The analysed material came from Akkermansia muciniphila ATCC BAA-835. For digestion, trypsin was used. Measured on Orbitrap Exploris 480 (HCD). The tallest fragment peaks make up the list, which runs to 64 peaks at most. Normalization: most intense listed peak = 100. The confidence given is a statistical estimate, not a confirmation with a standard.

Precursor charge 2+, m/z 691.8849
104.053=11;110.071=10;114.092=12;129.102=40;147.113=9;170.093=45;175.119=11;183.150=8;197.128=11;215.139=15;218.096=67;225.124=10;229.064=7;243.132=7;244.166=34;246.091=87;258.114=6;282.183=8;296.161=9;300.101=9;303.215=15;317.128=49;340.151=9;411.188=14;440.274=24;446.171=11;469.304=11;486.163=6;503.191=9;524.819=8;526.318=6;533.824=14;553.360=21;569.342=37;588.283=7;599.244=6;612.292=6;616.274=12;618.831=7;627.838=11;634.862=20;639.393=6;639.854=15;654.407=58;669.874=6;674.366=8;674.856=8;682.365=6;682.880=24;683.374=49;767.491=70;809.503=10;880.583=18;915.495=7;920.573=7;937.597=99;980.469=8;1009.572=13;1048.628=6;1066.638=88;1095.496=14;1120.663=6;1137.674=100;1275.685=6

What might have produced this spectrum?
1. NMAEGLLTLHRK [99%]

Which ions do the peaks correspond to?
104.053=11 [Imm-M];110.071=10 [Imm-H];114.092=12 [unassigned];129.102=40 [y(1)-18];147.113=9 [y(1)];170.093=45 [unassigned];175.119=11 [unassigned];183.150=8 [unassigned];197.128=11 [int(LT-18)];215.139=15 [int(LT)];218.096=67 [a(2)];225.124=10 [unassigned];229.064=7 [b(2)-17];243.132=7 [unassigned];244.166=34 [unassigned];246.091=87 [b(2)];258.114=6 [unassigned];282.183=8 [unassigned];296.161=9 [unassigned];300.101=9 [b(3)-17];303.215=15 [y(2)];317.128=49 [b(3)];340.151=9 [unassigned];411.188=14 [unassigned];440.274=24 [y(3)];446.171=11 [b(4)];469.304=11 [y(8)^2+];486.163=6 [b(5)-17];503.191=9 [b(5)];524.819=8 [y(9)-18^2+];526.318=6 [unassigned];533.824=14 [y(9)^2+];553.360=21 [y(4)];569.342=37 [y(10)^2+];588.283=7 [a(6)];599.244=6 [b(6)-17];612.292=6 [unassigned];616.274=12 [b(6)];618.831=7 [b(11)^2+];627.838=11 [unassigned];634.862=20 [y(11)^2+];639.393=6 [unassigned];639.854=15 [unassigned];654.407=58 [y(5)];669.874=6 [unassigned];674.366=8 [unassigned];674.856=8 [unassigned];682.365=6 [unassigned];682.880=24 [parent-18^2+];683.374=49 [parent-17^2+];767.491=70 [y(6)];809.503=10 [unassigned];880.583=18 [y(7)];915.495=7 [unassigned];920.573=7 [y(8)-17];937.597=99 [y(8)];980.469=8 [unassigned];1009.572=13 [unassigned];1048.628=6 [y(9)-18];1066.638=88 [y(9)];1095.496=14 [unassigned];1120.663=6 [unassigned];1137.674=100 [y(10)];1275.685=6 [unassigned]

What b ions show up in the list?
b2, b3, b4, b5, b6 and b11.

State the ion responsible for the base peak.
Ion: y(10). m/z: 1137.674. Corresponds to the last 10 residues (AEGLLTLHRK), charge 1+.